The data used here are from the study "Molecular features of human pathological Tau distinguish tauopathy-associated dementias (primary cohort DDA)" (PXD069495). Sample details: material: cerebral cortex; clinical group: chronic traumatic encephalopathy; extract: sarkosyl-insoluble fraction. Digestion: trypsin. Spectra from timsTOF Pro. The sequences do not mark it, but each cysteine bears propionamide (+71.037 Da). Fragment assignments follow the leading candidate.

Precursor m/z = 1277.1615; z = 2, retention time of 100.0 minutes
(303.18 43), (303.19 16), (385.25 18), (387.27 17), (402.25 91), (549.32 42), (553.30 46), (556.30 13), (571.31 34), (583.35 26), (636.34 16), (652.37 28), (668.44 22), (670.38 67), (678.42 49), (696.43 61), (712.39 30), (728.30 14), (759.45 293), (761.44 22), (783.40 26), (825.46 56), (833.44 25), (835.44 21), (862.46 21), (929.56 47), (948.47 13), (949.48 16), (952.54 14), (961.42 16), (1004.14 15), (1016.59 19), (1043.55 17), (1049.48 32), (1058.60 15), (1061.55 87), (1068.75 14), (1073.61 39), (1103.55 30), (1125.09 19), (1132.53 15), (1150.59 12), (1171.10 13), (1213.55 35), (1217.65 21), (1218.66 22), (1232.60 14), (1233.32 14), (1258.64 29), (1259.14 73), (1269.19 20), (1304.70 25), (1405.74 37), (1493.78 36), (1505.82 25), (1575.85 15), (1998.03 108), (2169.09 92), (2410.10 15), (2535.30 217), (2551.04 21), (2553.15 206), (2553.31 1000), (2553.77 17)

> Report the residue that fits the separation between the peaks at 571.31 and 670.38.
Observed 99.07, residue mass 99.07, matched to valine (V).

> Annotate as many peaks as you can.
{"303.18": "y2+", "402.25": "y3+", "549.32": "y4+", "553.30": "b5-H2O+", "571.31": "b5+", "652.37": "b6-H2O+", "670.38": "b6+", "759.45": "y6+", "833.44": "b7+", "929.56": "y8+", "948.47": "b8+", "1016.59": "y9+", "1043.55": "b9-H2O+", "1061.55": "b9+", "1073.61": "y10+", "1217.65": "y12+", "1218.66": "y12+ isotope", "1232.60": "b11-NH3+", "1304.70": "y13+", "1405.74": "y14+", "2553.31": "p+"}

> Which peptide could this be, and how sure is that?
TLQDLVYDLSTSGSGSGLPLFVQR
Reliability: 99%
Could also be: none found

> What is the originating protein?
Activin receptor type-1B (ACVR1B, P36896), residues 178 to 201.

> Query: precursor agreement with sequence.
Calculated m/z 1277.1634 implies an error of -1.5 ppm.

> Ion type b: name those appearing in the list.
b5, b6, b7, b8 and b9.